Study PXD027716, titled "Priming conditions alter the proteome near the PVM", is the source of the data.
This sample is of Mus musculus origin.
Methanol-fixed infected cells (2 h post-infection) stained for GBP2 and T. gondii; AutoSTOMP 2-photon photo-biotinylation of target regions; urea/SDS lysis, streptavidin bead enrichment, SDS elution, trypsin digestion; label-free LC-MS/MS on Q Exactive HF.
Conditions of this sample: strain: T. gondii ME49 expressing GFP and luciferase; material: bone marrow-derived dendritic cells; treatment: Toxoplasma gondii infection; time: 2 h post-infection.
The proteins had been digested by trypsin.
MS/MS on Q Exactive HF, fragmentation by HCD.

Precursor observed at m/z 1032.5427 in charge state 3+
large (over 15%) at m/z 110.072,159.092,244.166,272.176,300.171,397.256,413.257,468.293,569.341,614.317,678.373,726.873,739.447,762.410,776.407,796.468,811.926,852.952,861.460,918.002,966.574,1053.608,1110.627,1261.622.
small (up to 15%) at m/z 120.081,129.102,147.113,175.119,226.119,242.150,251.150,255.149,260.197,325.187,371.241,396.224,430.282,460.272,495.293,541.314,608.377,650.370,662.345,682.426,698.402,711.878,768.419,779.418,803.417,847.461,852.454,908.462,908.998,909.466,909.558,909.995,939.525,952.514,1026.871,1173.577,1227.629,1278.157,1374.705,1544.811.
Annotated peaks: 147.113 y1 +K; 260.197 y2 +L; 397.256 y3 +H; 468.293 y4 +A; 569.341 y5 +T; 682.426 y6 +L; 739.447 y7 +G; 796.468 y8 +G; 909.558 y9 +L; 966.574 y10 +G; 1053.608 y11 +S; 1110.627 y12 +G; 1261.622 y13 +C(+47.98); 1374.705 y14 +I; 1544.811 y16 +AV; 1278.157 y24(2+); 300.171 b2 +WL; 413.257 b3 +L; 541.314 b4 +Q; 678.373 b5 +H; 779.418 b6 +T; 908.462 b7 +E; 1227.629 b9 +YR; 614.317 b9(2+); 726.873 b11(2+) +PQ; 776.407 b12(2+) +V; 811.926 b13(2+) +A; 861.460 b14(2+) +V; 918.002 b15(2+) +I; 129.102 y1-H2O; 803.417 b13-NH3(2+); 852.454 b14-H2O(2+); 852.952 b14-NH3(2+); 908.998 b15-H2O(2+); 272.176 a2; 1026.871 precursor-NH3(3+); 226.119 int(PQ); 242.150 int(LQ); 251.150 int(HL); 325.187 int(PQV); 396.224 int(PQVA); 495.293 int(PQVAV); 608.377 int(PQVAVI); 110.072 immonium H; 159.092 immonium W
Candidate: WLLQHTEYRPQVAVIC(+47.98)GSGLGGLTAHLK
Probability: 0.90
Mods: trioxidation on C16 | Molecular formula: C138H219N39O40S | Calculated monoisotopic mass: 3094.6022 Da | Share of listed intensity explained: 84% | Backbone bonds with an ion: 24 of 27 | Observed mass: 3094.606 Da